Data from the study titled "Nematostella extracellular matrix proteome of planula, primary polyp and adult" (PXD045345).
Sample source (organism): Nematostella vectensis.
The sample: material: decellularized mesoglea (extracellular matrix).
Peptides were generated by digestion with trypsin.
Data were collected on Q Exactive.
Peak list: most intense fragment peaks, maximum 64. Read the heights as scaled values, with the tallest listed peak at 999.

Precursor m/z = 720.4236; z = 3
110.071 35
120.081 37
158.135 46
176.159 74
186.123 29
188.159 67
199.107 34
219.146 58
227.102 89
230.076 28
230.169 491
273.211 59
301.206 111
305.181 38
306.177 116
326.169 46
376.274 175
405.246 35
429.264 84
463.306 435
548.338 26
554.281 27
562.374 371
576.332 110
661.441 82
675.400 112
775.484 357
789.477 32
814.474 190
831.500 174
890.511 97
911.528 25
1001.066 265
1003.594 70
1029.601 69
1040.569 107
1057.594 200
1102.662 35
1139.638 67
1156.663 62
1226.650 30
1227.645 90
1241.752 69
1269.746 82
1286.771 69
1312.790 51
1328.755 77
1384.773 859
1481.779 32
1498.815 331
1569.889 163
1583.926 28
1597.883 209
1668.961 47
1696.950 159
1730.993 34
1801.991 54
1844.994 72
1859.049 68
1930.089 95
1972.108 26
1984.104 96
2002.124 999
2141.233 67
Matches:
#1 [+229.1629]-AQFVRPEVLDNVVSK[+229.1629], 0.99
Calculated mass: 2158.2516 Da | Intensity explained: 71% | Protein match: Phosphoribosylformylglycinamidine synthase (NEMVEDRAFT_v1g79992, A7RFF5) | Taxon: Nematostella vectensis
Labelled peaks: immonium F at 120.081; internal PE-CO at 199.107; internal PE at 227.102; internal DN at 230.076; whole tag at 230.169; a1 at 273.211; b1 at 301.206; internal PEV at 326.169; y1 at 376.274; b2 at 429.264; y2 at 463.306; a3 at 548.338; internal PEVLD at 554.281; y3 at 562.374; b3 at 576.332; y4 at 661.441; b4 at 675.400; y5 at 775.484; b5-NH3 at 814.474; b5 at 831.500; y6 at 890.511; b6-NH3 at 911.528; y7 at 1003.594; a7 at 1029.601; b7-NH3 at 1040.569; b7 at 1057.594; y8 at 1102.662; b8-NH3 at 1139.638; b8 at 1156.663; a9 at 1241.752; b9 at 1269.746; y10 at 1328.755; b10 at 1384.773; b11-NH3 at 1481.779; b11 at 1498.815; a12 at 1569.889; y12 at 1583.926; b12 at 1597.883; a13 at 1668.961; b13 at 1696.950; y13 at 1730.993; y14 at 1859.049